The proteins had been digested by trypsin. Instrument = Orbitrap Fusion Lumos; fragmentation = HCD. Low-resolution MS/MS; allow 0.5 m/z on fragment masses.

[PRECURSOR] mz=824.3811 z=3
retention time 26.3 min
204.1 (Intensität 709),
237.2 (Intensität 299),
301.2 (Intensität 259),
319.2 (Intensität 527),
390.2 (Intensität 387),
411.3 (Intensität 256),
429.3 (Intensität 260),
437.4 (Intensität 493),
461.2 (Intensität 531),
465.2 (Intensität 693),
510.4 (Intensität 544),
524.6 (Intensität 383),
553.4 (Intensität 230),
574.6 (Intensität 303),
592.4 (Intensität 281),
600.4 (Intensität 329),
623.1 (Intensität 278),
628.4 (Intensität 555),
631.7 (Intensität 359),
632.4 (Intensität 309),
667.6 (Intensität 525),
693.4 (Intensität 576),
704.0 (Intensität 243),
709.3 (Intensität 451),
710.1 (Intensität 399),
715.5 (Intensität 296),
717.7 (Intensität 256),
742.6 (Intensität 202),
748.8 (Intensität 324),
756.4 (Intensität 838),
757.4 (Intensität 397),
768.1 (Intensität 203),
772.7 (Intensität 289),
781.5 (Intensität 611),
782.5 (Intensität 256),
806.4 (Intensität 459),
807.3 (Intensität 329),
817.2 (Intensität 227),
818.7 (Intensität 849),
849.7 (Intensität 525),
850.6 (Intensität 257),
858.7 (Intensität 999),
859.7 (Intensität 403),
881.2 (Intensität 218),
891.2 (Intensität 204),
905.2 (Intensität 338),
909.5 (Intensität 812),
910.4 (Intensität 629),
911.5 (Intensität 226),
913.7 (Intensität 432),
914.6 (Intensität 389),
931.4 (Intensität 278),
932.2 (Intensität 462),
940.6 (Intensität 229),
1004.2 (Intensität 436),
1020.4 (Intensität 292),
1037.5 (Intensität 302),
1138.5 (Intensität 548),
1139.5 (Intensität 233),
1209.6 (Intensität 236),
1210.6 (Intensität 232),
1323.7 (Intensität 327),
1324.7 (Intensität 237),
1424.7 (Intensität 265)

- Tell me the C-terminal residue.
  That is lysine (K).

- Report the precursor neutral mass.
  2470.121 Da, found by subtracting 1.00728 from the m/z and multiplying the difference by 3.

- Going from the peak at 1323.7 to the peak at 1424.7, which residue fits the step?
  The peaks are 101.0 apart, matching threonine (T) with residue mass 101.0.

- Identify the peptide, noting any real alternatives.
  LDVHYQPGHTNATQSETMAADGK
Est. probability: 99%

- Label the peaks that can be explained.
  858.7 -> y17(2+), 818.7 -> p-H2O(3+), 756.4 -> b6, 909.5 -> y9, 204.1 -> y2, 465.2 -> b4, 781.5 -> y15(2+), 693.4 -> y7, 628.4 -> b5, 1138.5 -> y11, 461.2 -> y5, 319.2 -> y3, 667.6 -> b12(2+), 1004.2 -> y19(2+), 757.4 -> b6+i, 390.2 -> y4, 524.6 -> b9(2+), 631.7 -> b11(2+), 1323.7 -> y13, 748.8 -> y21(3+), 1037.5 -> y10, 715.5 -> y20(3+), 1020.4 -> y10-NH3, 592.4 -> y6, 931.4 -> b17-H2O(2+), 1424.7 -> y14, 301.2 -> y3-H2O, 704.0 -> y14-H2O(2+), 1324.7 -> y13+i, 1209.6 -> y12, 1139.5 -> y11+i, 940.6 -> b17(2+), 881.2 -> b16-H2O(2+)

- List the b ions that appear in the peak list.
  b4, b5, b6, b9, b11, b12 and b17.

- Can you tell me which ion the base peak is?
  The annotation at m/z 858.7 is y17(2+), which stands for the last 17 residues (PGHTNATQSETMAADGK), charge 2+.

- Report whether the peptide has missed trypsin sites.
  No missed cleavages.

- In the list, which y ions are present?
  y2, y3, y4, y5, y6, y7, y9, y10, y11, y12, y13, y14, y15, y17, y19, y20 and y21.